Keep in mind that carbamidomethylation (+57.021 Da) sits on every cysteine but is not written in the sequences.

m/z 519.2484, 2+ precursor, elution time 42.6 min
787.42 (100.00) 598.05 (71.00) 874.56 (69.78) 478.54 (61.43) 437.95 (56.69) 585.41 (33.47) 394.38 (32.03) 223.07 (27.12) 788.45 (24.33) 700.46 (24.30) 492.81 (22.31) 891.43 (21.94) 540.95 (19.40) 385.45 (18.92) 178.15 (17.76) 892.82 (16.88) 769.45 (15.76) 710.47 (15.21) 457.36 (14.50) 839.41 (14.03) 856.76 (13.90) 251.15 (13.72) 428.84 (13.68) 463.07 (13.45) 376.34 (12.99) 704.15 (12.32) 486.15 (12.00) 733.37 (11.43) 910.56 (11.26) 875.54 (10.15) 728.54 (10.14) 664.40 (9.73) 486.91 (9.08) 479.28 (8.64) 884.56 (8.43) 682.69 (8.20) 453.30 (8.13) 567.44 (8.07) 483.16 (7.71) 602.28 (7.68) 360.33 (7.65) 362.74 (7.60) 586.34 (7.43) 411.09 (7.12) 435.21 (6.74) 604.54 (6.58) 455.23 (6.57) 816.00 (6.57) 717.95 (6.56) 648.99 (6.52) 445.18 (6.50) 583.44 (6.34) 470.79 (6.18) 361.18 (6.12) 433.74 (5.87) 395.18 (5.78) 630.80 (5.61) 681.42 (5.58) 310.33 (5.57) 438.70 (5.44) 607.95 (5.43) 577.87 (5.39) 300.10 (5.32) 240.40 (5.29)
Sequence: YSSDKFYK
ID confidence: 99%
Modified residues: none; Elemental formula: C49H68N10O15; Calculated mass: 1036.4866 Da; Cleavages seen: 7 of 7; Protein match: Apolipoprotein B-100 (APOB, P04114); Taxon: Homo sapiens; Order not shown by the fragments: none
Labelled peaks: y6 = 787.42 | y7 = 874.56 | y7^2 = 437.95 | y4 = 585.41 | y6^2 = 394.38 | y6 isotope = 788.45 | y5 = 700.46 | b7 = 891.43 | y6-H2O = 769.45 | b6-H2O = 710.47 | y3 = 457.36 | b2 = 251.15 | y7 isotope = 875.54 | b6 = 728.54 | b4 = 453.30 | y4-H2O = 567.44 | y4 isotope = 586.34 | b4-H2O = 435.21

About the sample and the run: Organism of origin: Homo sapiens. Sample details: material: blood plasma, immunodepleted of 14 abundant proteins. Protein digestion was performed with trypsin. Mass spectrometer LTQ Orbitrap Elite, fragmentation CID. Fragment masses are of low resolution, good to about 0.5 m/z.